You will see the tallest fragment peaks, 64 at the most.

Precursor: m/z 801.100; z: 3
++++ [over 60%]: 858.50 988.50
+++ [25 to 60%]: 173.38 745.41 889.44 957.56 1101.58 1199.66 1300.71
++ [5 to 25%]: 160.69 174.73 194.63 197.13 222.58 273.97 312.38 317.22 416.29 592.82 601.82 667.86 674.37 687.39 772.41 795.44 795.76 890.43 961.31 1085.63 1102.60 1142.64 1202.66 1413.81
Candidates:
1. KAMLQDMAVLTGGQVIAEEVGLK: 0.99
Mods: none; Chemical formula: C104H181N27O33S2; Calculated mass: 2400.2757 Da; Cleavages seen: 12 of 22; Protein match: Chaperonin GroEL (groEL2, A0A0D8FX83); Position in protein: 284-306; Neutral mass: 2400.278 Da; Order not shown by the fragments: K1-A8, G21-K23
Matched peaks: y3 = 317.22, y4 = 416.29, y6 = 674.37, y7 = 745.41, y8 = 858.50, y9 = 957.56, y10 = 1085.63, y11 = 1142.64, y12 = 1199.66, y13 = 1300.71, y14 = 1413.81, b8 = 889.44, b9 = 988.50, b10 = 1101.58, b11(2+) = 601.82, b15(2+) = 772.41, b11-H2O(2+) = 592.82

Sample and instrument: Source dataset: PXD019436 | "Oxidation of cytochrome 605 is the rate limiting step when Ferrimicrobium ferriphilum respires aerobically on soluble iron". The origin of the sample is Ferrimicrobium acidiphilum DSM 19497. Conditions of this sample: strain: DSM 19497; material: cells. Proteolysis: trypsin. Which instrument and fragmentation? Orbitrap Fusion and HCD.